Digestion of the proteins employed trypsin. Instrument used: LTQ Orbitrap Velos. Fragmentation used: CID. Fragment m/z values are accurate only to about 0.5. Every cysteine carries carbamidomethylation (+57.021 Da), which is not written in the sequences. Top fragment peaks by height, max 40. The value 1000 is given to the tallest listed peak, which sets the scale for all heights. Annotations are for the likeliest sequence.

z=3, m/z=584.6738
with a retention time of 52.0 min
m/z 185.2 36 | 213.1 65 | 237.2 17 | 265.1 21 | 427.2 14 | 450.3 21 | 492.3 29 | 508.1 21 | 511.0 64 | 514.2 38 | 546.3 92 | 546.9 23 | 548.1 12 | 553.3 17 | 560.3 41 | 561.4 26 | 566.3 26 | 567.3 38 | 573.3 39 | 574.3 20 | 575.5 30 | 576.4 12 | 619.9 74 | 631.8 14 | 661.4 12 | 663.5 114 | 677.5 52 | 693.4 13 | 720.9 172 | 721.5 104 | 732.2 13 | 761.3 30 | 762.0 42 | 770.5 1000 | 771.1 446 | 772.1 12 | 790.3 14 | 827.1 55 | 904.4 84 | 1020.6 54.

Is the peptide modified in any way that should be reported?
No, there is none to report.

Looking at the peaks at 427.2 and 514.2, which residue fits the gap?
Delta = 87.0; match: serine (S) (residue mass 87.0).

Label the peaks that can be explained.
1020.6 = y9, 511.0 = y9^2+, 546.3 = y10^2+, 619.9 = y11^2+, 663.5 = y12^2+, 720.9 = y13^2+, 770.5 = y14^2+, 827.1 = y15^2+, 213.1 = b2, 427.2 = b4, 514.2 = b5, 185.2 = a2

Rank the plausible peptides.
{"VLVDSFAPSNIHLVLK": "99%"}